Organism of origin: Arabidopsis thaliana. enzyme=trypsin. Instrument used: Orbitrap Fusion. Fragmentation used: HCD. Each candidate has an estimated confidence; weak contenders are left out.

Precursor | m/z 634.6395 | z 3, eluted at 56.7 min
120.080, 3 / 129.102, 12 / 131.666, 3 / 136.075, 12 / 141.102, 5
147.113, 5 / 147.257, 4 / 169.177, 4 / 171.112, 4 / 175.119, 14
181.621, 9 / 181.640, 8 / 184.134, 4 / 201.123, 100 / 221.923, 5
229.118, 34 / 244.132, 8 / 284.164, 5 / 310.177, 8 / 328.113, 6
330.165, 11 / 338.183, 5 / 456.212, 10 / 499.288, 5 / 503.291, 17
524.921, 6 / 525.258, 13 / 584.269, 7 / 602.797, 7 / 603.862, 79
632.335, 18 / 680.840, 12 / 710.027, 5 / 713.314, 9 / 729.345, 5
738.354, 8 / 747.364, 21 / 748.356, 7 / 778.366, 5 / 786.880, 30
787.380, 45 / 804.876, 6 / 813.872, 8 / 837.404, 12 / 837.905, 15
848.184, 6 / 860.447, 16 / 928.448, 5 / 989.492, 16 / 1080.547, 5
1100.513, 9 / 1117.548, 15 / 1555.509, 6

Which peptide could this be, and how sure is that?
DITPDDKQELDESLQR
Reliability: high

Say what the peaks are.
y1 = 175.119 | a2 = 201.123 | b2 = 229.118 | PDD internal = 328.113 | b3 = 330.165 | PDDK internal = 456.212 | KQEL internal = 499.288 | y4 = 503.291 | y13+++ = 524.921 | PDDKQ internal = 584.269 | y5 = 632.335 | y11++ = 680.840 | PDDKQE internal = 713.314 | y6-H2O = 729.345 | y12++ = 738.354 | y6 = 747.364 | y13-NH3++ = 778.366 | y13++ = 786.880 | y13++ M+1 = 787.380 | y14++ = 837.404 | y14++ M+1 = 837.905 | y7 = 860.447 | y8 = 989.492 | y9-NH3 = 1100.513 | y9 = 1117.548